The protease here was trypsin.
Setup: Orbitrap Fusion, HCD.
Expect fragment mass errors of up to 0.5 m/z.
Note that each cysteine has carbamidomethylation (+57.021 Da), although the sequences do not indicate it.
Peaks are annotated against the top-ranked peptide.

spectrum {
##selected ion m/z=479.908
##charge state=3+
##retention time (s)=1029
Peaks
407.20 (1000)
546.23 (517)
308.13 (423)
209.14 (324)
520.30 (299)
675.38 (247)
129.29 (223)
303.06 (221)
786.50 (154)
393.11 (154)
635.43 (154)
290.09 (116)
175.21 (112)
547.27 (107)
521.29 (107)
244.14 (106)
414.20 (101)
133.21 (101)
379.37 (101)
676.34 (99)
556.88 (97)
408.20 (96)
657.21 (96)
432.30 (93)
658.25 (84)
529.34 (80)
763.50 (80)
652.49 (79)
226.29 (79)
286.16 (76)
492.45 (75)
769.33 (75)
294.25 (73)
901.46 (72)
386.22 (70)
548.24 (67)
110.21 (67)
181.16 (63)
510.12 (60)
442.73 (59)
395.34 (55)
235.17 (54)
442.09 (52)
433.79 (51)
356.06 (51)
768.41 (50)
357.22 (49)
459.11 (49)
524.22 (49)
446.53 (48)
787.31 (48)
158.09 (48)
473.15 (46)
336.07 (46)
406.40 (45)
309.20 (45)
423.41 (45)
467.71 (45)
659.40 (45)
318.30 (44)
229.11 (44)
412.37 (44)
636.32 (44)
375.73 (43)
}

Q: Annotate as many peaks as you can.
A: {"175.21": "y1", "303.06": "y2", "432.30": "y3", "546.23": "y4", "675.38": "y5", "209.14": "b2", "308.13": "b3", "407.20": "b4", "520.30": "b5", "635.43": "b6", "318.30": "b6++", "763.50": "b7", "158.09": "y1-NH3", "286.16": "y2-NH3", "414.20": "y3-H2O", "529.34": "y4-NH3", "657.21": "y5-H2O", "556.88": "y9-H2O++", "290.09": "b3-H2O", "181.16": "a2", "408.20": "b4 M+1", "521.29": "b5 M+1", "547.27": "y4 M+1", "636.32": "b6 M+1", "676.34": "y5 M+1"}

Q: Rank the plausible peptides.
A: HAVVIDQENEQR 99%

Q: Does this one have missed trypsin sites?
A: None.

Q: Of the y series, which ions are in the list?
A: y1, y2, y3, y4 and y5.

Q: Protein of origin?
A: 2-oxoglutarate dehydrogenase E1 component (sucA, Q8KTE5), residues 679 to 690; the same sequence is also encoded elsewhere (other genes: 2).